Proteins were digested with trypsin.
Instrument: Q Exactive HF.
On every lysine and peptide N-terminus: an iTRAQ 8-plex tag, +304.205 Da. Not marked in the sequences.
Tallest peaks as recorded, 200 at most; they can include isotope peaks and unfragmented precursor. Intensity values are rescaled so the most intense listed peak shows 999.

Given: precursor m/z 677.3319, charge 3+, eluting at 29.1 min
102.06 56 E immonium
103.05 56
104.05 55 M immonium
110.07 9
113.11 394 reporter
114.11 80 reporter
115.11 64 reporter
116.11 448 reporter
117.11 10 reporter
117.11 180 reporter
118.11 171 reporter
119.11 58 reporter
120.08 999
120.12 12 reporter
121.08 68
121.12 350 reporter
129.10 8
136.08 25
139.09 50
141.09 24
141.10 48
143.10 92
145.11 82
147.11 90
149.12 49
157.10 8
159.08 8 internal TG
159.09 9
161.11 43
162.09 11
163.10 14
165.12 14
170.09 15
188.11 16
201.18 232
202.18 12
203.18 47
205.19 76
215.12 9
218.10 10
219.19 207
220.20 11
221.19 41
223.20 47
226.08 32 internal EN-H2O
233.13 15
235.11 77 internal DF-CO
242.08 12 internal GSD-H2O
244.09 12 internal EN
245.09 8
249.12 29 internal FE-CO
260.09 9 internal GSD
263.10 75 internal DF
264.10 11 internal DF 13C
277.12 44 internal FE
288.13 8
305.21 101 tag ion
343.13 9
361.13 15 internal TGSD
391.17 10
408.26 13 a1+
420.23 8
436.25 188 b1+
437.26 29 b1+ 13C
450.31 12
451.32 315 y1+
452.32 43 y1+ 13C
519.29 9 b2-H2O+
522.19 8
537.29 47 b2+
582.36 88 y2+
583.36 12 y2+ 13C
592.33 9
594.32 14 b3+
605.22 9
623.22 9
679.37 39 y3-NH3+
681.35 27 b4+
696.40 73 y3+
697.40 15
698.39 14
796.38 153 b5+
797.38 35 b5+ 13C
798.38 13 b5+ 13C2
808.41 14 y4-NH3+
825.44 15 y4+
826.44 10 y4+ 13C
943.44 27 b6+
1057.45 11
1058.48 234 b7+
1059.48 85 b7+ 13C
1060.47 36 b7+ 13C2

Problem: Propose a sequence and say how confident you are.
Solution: MTGSDFDFENMK
Posterior probability: 99%

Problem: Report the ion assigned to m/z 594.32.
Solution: The peak at m/z 594.32 belongs to b3+, i.e. the first 3 residues (MTG), charge 1+.

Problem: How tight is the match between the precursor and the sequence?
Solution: The calculated m/z equals 677.3322; accordingly, the error equals -0.4 ppm.

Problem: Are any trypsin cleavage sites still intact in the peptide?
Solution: Zero missed sites.